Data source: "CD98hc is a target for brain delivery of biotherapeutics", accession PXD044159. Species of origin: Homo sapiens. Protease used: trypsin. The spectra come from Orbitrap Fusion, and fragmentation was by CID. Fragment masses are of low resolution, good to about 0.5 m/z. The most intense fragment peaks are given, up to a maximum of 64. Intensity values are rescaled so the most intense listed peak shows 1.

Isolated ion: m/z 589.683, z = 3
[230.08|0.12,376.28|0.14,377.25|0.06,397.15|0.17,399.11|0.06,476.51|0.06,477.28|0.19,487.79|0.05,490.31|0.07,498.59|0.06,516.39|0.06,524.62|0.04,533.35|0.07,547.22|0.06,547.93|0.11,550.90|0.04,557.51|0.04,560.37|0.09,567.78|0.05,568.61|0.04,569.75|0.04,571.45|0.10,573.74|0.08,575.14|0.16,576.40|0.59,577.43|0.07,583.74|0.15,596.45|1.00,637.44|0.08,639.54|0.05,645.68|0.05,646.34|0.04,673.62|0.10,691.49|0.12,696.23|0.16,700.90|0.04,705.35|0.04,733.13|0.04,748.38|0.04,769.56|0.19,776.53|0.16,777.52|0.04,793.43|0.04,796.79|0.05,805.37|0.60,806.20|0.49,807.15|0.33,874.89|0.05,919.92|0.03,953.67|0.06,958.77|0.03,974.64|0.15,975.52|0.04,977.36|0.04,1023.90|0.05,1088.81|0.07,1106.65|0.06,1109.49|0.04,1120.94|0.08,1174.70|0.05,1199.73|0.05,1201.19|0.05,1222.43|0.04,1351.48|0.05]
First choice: [TMT6plex]-FLFRPWDVTK[TMT6plex]
ID confidence: high, 99%
Mods: a TMT 6/10/11-plex tag on the N-terminus and a TMT 6/10/11-plex tag on K10
Formula: C81[13C]8H133N17[15N]2O18
Theoretical neutral mass: 1766.0285 Da
Intensity explained: 45%
Bonds covered: 7 of 9
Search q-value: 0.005
Source protein: Ubiquitin-like modifier-activating enzyme 1 (UBA1, P22314)
Taxon: Homo sapiens
Precursor neutral mass: 1766.027 Da
Specificity: one end was not made by the enzyme
Fragment ions: y1+ (376.28) | b4++ (397.15) | y2+ (477.28) | y6++ (487.79) | b2+ (490.31) | y3+ (576.40) | y3+ 13C (577.43) | precursor-H2O+++ (583.74) | b7++ (596.45) | b3+ (637.44) | y8++ (639.54) | y4+ (691.49) | y9++ or b9++ (696.23) | b4-NH3+ (776.53) | b4-NH3+ 13C (777.52) | b4+ (793.43) | y6+ (974.64) | y6+ 13C (975.52)